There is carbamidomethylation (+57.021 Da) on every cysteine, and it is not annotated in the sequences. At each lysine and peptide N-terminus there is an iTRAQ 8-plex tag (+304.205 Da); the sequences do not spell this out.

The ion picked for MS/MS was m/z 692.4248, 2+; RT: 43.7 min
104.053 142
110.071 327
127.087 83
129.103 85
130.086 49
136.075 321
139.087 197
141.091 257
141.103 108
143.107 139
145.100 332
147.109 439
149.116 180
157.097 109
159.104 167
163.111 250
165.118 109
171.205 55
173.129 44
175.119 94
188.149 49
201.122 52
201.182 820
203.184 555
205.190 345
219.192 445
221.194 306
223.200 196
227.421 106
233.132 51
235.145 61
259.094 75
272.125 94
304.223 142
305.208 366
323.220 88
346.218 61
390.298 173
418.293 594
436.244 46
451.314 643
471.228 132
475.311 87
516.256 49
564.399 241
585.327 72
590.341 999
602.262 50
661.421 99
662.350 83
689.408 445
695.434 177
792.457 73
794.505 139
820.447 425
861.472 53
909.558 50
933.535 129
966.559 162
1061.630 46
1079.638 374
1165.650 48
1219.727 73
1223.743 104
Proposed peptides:
* IGDVMLK	99%
Modified residues: only the fixed ones
Molecular formula: C48[13C]14H110N14[15N]2O16S
Precursor mass error: -4.8 ppm
Share of listed intensity explained: 37%
Cleavages seen: 6 of 6
Residues the ladder does not order: none
What each peak is: b3 (590.34), y1 (451.31), b1 (418.29), b4 (689.41), b5 (820.45), tag ion (305.21), y2 (564.40), y3 (695.43), a1 (390.30), y6 (966.56), M immonium (104.05), y4 (794.51), b6 (933.54), b2 (475.31), a5 (792.46)

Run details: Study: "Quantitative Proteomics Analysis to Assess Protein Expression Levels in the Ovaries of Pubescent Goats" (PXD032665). Taxonomy: Capra hircus. Recorded for this sample: strain: Anhui white goat; material: ovary; itraq mix: prepubertal and pubertal ovaries. Digestion: trypsin. Instrument used: Q Exactive HF.